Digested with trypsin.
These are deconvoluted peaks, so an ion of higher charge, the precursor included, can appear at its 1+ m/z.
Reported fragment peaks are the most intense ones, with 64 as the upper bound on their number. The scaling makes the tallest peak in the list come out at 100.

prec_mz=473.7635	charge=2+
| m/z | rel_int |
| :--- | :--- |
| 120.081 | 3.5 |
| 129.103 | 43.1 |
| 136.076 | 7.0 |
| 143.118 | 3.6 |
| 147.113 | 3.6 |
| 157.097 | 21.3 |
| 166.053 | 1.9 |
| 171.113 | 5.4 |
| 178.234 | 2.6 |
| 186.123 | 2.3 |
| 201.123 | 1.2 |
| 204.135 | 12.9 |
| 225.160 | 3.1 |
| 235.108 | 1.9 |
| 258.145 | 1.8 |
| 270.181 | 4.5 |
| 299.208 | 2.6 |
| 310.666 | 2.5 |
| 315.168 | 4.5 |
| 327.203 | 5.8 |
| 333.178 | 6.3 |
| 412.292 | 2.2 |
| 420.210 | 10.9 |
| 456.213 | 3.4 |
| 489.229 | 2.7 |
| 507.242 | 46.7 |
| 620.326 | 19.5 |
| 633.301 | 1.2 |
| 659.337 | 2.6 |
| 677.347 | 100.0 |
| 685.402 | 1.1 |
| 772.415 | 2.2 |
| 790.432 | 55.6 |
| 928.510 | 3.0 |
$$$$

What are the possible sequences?
GVLGISSEGK
ID confidence: firm

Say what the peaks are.
129.103 is a2 | 143.118 is LG-28 internal | 147.113 is y1 | 157.097 is b2 | 171.113 is LG internal | 186.123 is y2-18 | 201.123 is IS internal | 204.135 is y2 | 258.145 is GIS internal | 270.181 is b3 | 299.208 is a4 | 310.666 is y6^2+ | 315.168 is y3-18 | 327.203 is b4 | 333.178 is y3 | 420.210 is y4 | 489.229 is y5-18 | 507.242 is y5 | 620.326 is y6 | 659.337 is y7-18 | 677.347 is y7 | 772.415 is y8-18 | 790.432 is y8